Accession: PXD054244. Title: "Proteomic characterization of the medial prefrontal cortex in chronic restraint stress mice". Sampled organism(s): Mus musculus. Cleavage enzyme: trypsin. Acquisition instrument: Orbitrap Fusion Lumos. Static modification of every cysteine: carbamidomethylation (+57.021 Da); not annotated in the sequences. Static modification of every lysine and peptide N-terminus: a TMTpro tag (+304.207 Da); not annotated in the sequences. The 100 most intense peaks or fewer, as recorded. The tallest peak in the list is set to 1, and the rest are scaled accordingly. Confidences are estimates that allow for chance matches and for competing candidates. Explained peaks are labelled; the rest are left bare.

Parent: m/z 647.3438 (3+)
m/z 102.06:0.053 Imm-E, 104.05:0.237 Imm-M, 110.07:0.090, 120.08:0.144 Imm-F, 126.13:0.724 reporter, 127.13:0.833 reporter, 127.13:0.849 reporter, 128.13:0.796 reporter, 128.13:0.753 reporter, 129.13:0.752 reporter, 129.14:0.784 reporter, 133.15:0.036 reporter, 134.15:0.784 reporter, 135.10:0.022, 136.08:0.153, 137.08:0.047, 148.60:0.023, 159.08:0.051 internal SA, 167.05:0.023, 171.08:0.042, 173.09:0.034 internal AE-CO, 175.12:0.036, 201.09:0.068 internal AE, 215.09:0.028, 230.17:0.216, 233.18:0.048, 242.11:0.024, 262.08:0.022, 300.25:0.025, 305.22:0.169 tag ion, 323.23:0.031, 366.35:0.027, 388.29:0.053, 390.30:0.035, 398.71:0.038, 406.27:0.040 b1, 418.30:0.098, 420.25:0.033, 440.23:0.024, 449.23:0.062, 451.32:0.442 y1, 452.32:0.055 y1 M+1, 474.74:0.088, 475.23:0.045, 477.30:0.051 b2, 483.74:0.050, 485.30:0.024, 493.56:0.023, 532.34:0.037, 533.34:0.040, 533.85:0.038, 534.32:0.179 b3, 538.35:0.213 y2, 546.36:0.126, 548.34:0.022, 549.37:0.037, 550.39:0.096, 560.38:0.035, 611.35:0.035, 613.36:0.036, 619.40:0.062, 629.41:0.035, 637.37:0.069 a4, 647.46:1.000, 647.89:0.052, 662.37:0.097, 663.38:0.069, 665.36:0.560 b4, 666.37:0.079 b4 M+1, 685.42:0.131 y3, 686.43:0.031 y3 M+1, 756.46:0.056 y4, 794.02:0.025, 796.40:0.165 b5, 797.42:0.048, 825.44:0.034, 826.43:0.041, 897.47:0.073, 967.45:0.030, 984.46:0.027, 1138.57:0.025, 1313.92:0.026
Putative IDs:
1) TAGMMTSAEAFSK (99%)
Chemical formula: C71[13C]14H140N16[15N]4O26S2; Precursor mass error: +2.9 ppm; Bond coverage: 9 of 12; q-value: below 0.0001; From protein: Syntaxin-binding protein 5-like (Stxbp5l, Q5DQR4); Location: 1156-1168; Protein's organism: Mus musculus; Neutral mass: 1939.010 Da